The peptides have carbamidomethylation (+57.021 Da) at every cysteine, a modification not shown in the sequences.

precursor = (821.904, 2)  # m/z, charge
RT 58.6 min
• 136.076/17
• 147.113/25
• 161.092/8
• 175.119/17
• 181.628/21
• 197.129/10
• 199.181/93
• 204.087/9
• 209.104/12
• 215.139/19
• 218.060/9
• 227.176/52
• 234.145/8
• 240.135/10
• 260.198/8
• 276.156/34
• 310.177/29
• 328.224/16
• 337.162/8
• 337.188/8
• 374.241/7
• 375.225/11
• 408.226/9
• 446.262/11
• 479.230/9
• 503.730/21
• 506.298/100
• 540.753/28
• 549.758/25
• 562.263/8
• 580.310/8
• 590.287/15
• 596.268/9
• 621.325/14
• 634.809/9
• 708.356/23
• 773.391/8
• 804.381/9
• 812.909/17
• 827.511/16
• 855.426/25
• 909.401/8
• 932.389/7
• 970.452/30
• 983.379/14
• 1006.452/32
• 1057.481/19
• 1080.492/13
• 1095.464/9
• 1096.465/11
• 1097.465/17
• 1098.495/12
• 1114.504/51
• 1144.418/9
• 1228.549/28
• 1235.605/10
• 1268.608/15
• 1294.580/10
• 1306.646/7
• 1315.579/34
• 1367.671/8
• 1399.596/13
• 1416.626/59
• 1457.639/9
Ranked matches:
  LITSNGSDFSDPVYK 99%
PTMs: none
Elemental formula: C73H111N17O26
Bonds covered: 12 of 14
Explained peaks:
• 136.076/17 [Y immonium]
• 147.113/25 [y1]
• 161.092/8 [unknown]
• 175.119/17 [unknown]
• 181.628/21 [unknown]
• 197.129/10 [int. PV]
• 199.181/93 [a2]
• 204.087/9 [unknown]
• 209.104/12 [unknown]
• 215.139/19 [int. IT]
• 218.060/9 [unknown]
• 227.176/52 [b2]
• 234.145/8 [unknown]
• 240.135/10 [unknown]
• 260.198/8 [unknown]
• 276.156/34 [unknown]
• 310.177/29 [y2]
• 328.224/16 [b3]
• 337.162/8 [unknown]
• 337.188/8 [unknown]
• 374.241/7 [unknown]
• 375.225/11 [unknown]
• 408.226/9 [unknown]
• 446.262/11 [unknown]
• 479.230/9 [unknown]
• 503.730/21 [unknown]
• 506.298/100 [y4]
• 540.753/28 [unknown]
• 549.758/25 [unknown]
• 562.263/8 [unknown]
• 580.310/8 [unknown]
• 590.287/15 [unknown]
• 596.268/9 [unknown]
• 621.325/14 [y5]
• 634.809/9 [unknown]
• 708.356/23 [y6]
• 773.391/8 [unknown]
• 804.381/9 [unknown]
• 812.909/17 [unknown]
• 827.511/16 [unknown]
• 855.426/25 [y7]
• 909.401/8 [unknown]
• 932.389/7 [unknown]
• 970.452/30 [y8]
• 983.379/14 [unknown]
• 1006.452/32 [unknown]
• 1057.481/19 [y9]
• 1080.492/13 [unknown]
• 1095.464/9 [unknown]
• 1096.465/11 [unknown]
• 1097.465/17 [unknown]
• 1098.495/12 [unknown]
• 1114.504/51 [y10]
• 1144.418/9 [unknown]
• 1228.549/28 [y11]
• 1235.605/10 [unknown]
• 1268.608/15 [unknown]
• 1294.580/10 [unknown]
• 1306.646/7 [unknown]
• 1315.579/34 [y12]
• 1367.671/8 [unknown]
• 1399.596/13 [y13-NH3]
• 1416.626/59 [y13]
• 1457.639/9 [unknown]

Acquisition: This one is from Cricetulus griseus. The sample: strain: CHO-K1GS (non-antibody producing); material: cell pellet; medium: CD FortiCHO with 4 mM L-glutamine; treatment: cycloheximide before harvest; dose: 100 µg/ml for 5 min; time: 96 h (exponential phase). Protein digestion was performed with trypsin. Acquisition: HCD on Orbitrap Eclipse.